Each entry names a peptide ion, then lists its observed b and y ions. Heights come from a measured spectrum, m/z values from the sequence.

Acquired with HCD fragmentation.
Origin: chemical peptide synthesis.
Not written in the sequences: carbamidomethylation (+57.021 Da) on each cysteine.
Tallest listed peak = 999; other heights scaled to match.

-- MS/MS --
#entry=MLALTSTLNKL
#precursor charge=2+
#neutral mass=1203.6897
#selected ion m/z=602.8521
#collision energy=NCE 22
|| m/z || Rel. Int. || assignment ||
|| 960.572 || 999 || y(9) ||
|| 776.451 || 619 || y(7) ||
|| 245.132 || 569 || b(2) ||
|| 316.169 || 420 || b(3) ||
|| 889.535 || 320 || y(8) ||
|| 675.404 || 290 || y(6) ||
|| 537.305 || 240 || b(10)++ ||
|| 429.253 || 200 || b(4) ||
|| 1073.656 || 130 || y(10) ||
|| 132.102 || 120 || y(1) ||
|| 530.301 || 110 || b(5) ||
|| 260.197 || 90 || y(2) ||
|| 374.240 || 70 || y(3) ||
|| 945.507 || 70 || b(9) ||
|| 588.372 || 60 || y(5) ||
|| 831.464 || 60 || b(8) ||
|| 617.333 || 40 || b(6) ||

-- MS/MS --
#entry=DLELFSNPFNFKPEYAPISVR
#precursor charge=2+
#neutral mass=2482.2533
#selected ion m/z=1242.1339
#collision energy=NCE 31
|| m/z || Rel. Int. || assignment ||
|| 1031.552 || 999 || y(9) ||
|| 358.161 || 500 || b(3) ||
|| 1664.880 || 260 || y(14) ||
|| 571.356 || 250 || y(5) ||
|| 471.245 || 230 || b(4) ||
|| 1159.647 || 220 || y(10) ||
|| 229.118 || 190 || b(2) ||
|| 832.943 || 180 || y(14)++ ||
|| 1306.715 || 140 || y(11) ||
|| 805.457 || 110 || y(7) ||
|| 175.119 || 100 || y(1) ||
|| 618.313 || 100 || b(5) ||
|| 642.393 || 100 || y(6) ||
|| 1420.758 || 100 || y(12) ||
|| 889.965 || 70 || y(15)++ ||
|| 933.481 || 70 || y(16)++ ||
|| 1865.954 || 70 || y(16) ||
|| 361.219 || 60 || y(3) ||
|| 934.499 || 60 || y(8) ||
|| 1007.015 || 60 || y(17)++ ||
|| 1063.557 || 60 || y(18)++ ||
|| 705.345 || 50 || b(6) ||
|| 1567.827 || 50 || y(13) ||
|| 1778.922 || 50 || y(15) ||
|| 1324.621 || 30 || b(11) ||
|| 274.187 || 20 || y(2) ||
|| 819.388 || 20 || b(7) ||
|| 916.441 || 20 || b(8) ||
|| 1184.620 || 20 || y(20)++ ||
|| 1912.912 || 10 || b(16) ||

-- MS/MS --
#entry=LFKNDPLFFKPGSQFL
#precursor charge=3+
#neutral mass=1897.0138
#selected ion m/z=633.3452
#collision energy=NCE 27
|| m/z || Rel. Int. || assignment ||
|| 279.170 || 999 || y(2) ||
|| 810.433 || 969 || b(14)++ ||
|| 648.335 || 789 || y(6) ||
|| 132.102 || 739 || y(1) ||
|| 828.461 || 619 || b(7) ||
|| 618.325 || 569 || b(5) ||
|| 923.499 || 500 || y(8) ||
|| 1070.567 || 500 || y(9) ||
|| 715.377 || 470 || b(6) ||
|| 358.192 || 370 || b(6)++ ||
|| 776.430 || 320 || y(7) ||
|| 414.734 || 280 || b(7)++ ||
|| 883.967 || 270 || b(15)++ ||
|| 975.530 || 270 || b(8) ||
|| 1122.598 || 230 || b(9) ||
|| 261.160 || 220 || b(2) ||
|| 488.269 || 180 || b(8)++ ||
|| 746.403 || 130 || b(13)++ ||
|| 819.438 || 130 || y(14)++ ||
|| 503.298 || 100 || b(4) ||
|| 309.666 || 80 || b(5)++ ||
|| 892.972 || 80 || y(15)++ ||
|| 535.787 || 70 || y(9)++ ||
|| 462.253 || 60 || y(8)++ ||
|| 389.255 || 40 || b(3) ||
|| 561.803 || 40 || b(9)++ ||
|| 1250.693 || 40 || b(10) ||
|| 551.282 || 30 || y(5) ||
|| 640.856 || 30 || y(11)++ ||
|| 407.229 || 20 || y(3) ||
|| 625.850 || 20 || b(10)++ ||
|| 702.887 || 20 || b(12)++ ||
|| 1183.651 || 20 || y(10) ||
|| 1280.704 || 20 || y(11) ||

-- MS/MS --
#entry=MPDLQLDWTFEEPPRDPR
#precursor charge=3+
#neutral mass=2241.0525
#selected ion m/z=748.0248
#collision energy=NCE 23
|| m/z || Rel. Int. || assignment ||
|| 985.951 || 999 || b(16)++ ||
|| 272.172 || 966 || y(2) ||
|| 829.402 || 44 || y(13)++ ||
|| 893.431 || 44 || y(14)++ ||
|| 585.270 || 33 || b(5) ||
|| 1007.487 || 33 || y(16)++ ||
|| 1056.013 || 33 || y(17)++ ||
|| 457.212 || 22 || b(4) ||
|| 698.354 || 22 || b(6) ||
|| 715.347 || 22 || y(11)++ ||
|| 772.860 || 22 || y(12)++ ||
|| 813.381 || 22 || b(7) ||
|| 949.973 || 22 || y(15)++ ||
|| 1505.662 || 22 || b(12) ||
|| 175.119 || 11 || y(1) ||
|| 344.127 || 11 || b(3) ||
|| 369.206 || 11 || y(6)++ ||

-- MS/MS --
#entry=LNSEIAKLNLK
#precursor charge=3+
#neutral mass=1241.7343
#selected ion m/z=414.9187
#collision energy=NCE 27
|| m/z || Rel. Int. || assignment ||
|| 565.332 || 999 || y(10)++ ||
|| 508.311 || 629 || y(9)++ ||
|| 686.456 || 300 || y(6) ||
|| 799.540 || 180 || y(7) ||
|| 400.274 || 120 || y(7)++ ||
|| 487.324 || 110 || y(4) ||
|| 615.419 || 110 || y(5) ||
|| 228.134 || 90 || b(2) ||
|| 147.113 || 80 || y(1) ||
|| 928.583 || 70 || y(8) ||
|| 464.795 || 60 || y(8)++ ||
|| 374.240 || 50 || y(3) ||
|| 343.732 || 40 || y(6)++ ||
|| 444.209 || 40 || b(4) ||
|| 260.197 || 30 || y(2) ||
|| 308.213 || 20 || y(5)++ ||
|| 756.425 || 20 || b(7) ||
|| 983.552 || 20 || b(9) ||
|| 1015.615 || 20 || y(9) ||
|| 869.509 || 10 || b(8) ||

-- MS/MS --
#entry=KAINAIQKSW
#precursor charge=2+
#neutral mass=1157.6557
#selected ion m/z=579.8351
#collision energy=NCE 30
|| m/z || Rel. Int. || assignment ||
|| 292.129 || 999 || y(2) ||
|| 205.097 || 911 || y(1) ||
|| 477.790 || 676 || b(9)++ ||
|| 739.446 || 485 || b(7) ||
|| 867.541 || 441 || b(8) ||
|| 611.388 || 411 || b(6) ||
|| 420.224 || 367 || y(3) ||
|| 548.283 || 308 || y(4) ||
|| 846.447 || 264 || y(7) ||
|| 959.531 || 220 || y(8) ||
|| 200.139 || 206 || b(2) ||
|| 313.223 || 206 || b(3) ||
|| 1030.568 || 191 || y(9) ||
|| 498.303 || 176 || b(5) ||
|| 661.367 || 162 || y(5) ||
|| 732.404 || 162 || y(6) ||
|| 954.573 || 59 || b(9) ||

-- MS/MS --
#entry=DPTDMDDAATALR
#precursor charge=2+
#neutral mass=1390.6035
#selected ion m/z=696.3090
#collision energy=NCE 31
|| m/z || Rel. Int. || assignment ||
|| 832.416 || 999 || y(8) ||
|| 1078.483 || 879 || y(10) ||
|| 963.456 || 799 || y(9) ||
|| 602.362 || 609 || y(6) ||
|| 717.389 || 609 || y(7) ||
|| 1179.531 || 599 || y(11) ||
|| 429.162 || 480 || b(4) ||
|| 314.135 || 460 || b(3) ||
|| 213.087 || 450 || b(2) ||
|| 175.119 || 360 || y(1) ||
|| 531.325 || 320 || y(5) ||
|| 460.288 || 250 || y(4) ||
|| 359.240 || 170 || y(3) ||
|| 638.796 || 170 || y(12)++ ||
|| 560.202 || 130 || b(5) ||
|| 288.203 || 80 || y(2) ||
|| 675.229 || 50 || b(6) ||
|| 790.256 || 50 || b(7) ||